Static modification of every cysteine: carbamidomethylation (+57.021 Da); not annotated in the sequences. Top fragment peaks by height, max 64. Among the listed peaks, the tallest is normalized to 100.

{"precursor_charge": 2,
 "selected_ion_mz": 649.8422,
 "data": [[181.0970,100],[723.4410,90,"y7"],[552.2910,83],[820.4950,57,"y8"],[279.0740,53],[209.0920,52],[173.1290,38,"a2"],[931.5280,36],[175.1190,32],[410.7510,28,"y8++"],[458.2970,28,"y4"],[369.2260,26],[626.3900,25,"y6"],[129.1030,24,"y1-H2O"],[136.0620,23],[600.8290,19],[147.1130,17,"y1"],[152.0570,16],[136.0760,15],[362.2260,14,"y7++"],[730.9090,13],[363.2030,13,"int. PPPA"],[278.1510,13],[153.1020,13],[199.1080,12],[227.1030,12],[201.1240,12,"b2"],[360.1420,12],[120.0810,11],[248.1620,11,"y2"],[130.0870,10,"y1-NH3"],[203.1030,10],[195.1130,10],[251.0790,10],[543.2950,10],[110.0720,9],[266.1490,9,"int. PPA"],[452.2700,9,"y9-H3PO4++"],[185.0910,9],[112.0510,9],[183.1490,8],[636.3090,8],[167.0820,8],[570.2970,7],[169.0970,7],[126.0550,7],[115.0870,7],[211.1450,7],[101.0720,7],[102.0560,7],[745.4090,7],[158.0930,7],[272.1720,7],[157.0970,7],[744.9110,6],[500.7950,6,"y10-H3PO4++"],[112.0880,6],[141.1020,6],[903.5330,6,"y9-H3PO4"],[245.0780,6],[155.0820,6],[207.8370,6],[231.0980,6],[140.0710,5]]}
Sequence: SLPT[+79.9663]PPPAPLTK
Reliability: firm, 99%
Modifications: phosphorylation on T4
Formula: C57H96N13O19P
Monoisotopic mass: 1297.6683 Da
Bonds covered: 7 of 11
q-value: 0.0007
From protein: GTP binding protein (bud4, U9W4W6)
Location: 377-388
Precursor neutral mass: 1297.670 Da
Stretches of unproven order: S1-L2, P3-T4, P7-A8, P9-L10

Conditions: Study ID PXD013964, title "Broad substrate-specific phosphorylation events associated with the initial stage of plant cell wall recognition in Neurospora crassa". In terms of species, the sample is from Neurospora crassa. Recorded for this sample: strain: FGSC 2489; genotype: wild type; medium: Vogel's salts, pre-grown on 2% sucrose; treatment: glucomannodextrins; dose: 2 mM; time: 2 minute; extract: IMAC phosphopeptide enrichment. Proteins were cut into peptides with trypsin. The instrument in this experiment was Q Exactive.